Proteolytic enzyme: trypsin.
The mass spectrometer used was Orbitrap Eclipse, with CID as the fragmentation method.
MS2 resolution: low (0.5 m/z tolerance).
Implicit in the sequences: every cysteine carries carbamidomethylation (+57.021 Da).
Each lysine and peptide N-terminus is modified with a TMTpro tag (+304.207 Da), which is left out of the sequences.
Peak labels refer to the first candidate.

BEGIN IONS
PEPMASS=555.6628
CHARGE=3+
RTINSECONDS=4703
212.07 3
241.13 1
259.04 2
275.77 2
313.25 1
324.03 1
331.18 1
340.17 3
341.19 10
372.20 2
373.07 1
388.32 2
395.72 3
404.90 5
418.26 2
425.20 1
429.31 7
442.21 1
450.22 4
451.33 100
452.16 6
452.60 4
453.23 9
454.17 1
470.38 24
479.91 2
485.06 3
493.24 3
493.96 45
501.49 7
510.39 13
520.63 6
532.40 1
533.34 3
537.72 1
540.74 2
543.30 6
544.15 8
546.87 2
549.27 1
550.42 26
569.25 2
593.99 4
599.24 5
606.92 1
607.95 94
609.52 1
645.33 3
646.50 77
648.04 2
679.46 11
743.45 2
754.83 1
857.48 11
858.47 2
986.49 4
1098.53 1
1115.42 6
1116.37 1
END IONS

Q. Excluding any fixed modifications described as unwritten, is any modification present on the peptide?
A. No, none to report.

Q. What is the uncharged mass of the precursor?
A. Using (m/z − 1.00728) × 3, the mass is 1663.967 Da.

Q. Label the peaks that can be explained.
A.
451.33	y1
550.42	y2
679.46	y3
340.17	y3²⁺
404.90	y4²⁺
510.39	y6²⁺
533.34	b2
646.50	b3
743.45	b4
372.20	b4²⁺
857.48	b5
429.31	b5²⁺
986.49	b6
493.96	b6²⁺
607.95	b8²⁺
395.72	y4-H2O²⁺
501.49	y6-H2O²⁺
453.23	y5-NH3²⁺ or y5-H2O²⁺
452.16	y1 M+1
858.47	b5 M+1

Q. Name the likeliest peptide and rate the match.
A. IDLPNEEVK
Estimated confidence: almost certain, 99%
Could also be: n/a

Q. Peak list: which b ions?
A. b2, b3, b4, b5, b6 and b8.

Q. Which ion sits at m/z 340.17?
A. m/z 340.17 is labelled y3²⁺, which refers to the last 3 residues (EVK), charge 2+.

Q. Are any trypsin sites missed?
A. Missed cleavages: none.

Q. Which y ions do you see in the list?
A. y1, y2, y3, y4 and y6.